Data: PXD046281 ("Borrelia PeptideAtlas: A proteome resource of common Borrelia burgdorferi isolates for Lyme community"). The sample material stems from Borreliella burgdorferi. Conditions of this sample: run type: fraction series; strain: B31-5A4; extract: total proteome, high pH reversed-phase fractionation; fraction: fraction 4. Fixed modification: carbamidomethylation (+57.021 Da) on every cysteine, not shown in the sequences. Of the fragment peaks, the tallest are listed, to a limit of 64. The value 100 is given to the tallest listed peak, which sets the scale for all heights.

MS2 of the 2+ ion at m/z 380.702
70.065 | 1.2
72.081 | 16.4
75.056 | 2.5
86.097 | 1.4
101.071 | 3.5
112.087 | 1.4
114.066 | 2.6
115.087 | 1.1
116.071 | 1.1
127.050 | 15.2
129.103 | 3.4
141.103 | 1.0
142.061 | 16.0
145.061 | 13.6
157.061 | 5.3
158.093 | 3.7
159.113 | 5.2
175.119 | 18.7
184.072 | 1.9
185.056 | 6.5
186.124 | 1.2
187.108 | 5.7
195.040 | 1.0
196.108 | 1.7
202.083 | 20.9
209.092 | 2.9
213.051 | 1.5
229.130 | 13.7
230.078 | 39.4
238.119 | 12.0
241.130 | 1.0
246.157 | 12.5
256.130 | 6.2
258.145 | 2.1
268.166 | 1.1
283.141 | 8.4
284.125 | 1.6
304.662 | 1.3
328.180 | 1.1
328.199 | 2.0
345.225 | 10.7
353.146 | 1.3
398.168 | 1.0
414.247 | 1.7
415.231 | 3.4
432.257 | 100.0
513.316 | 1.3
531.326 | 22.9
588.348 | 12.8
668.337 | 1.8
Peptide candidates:
* GDGN[Deamidated]IKR 95%
Formula: C30H53N11O12 | Calculated monoisotopic mass: 759.3875 Da | Share of listed intensity explained: 33% | Cleavages seen: 3 of 6 | Stretches of unproven order: G1-D2, N4-K6
Annotated peaks:
* 230.078 = b3
* 531.326 = y4
* 202.083 = a3
* 175.119 = y1
* 145.061 = a2
* 588.348 = y5
* 158.093 = y1-NH3
* 112.087 = Imm-R-NH3
* 86.097 = Imm-L/I
* 513.316 = y4-H2O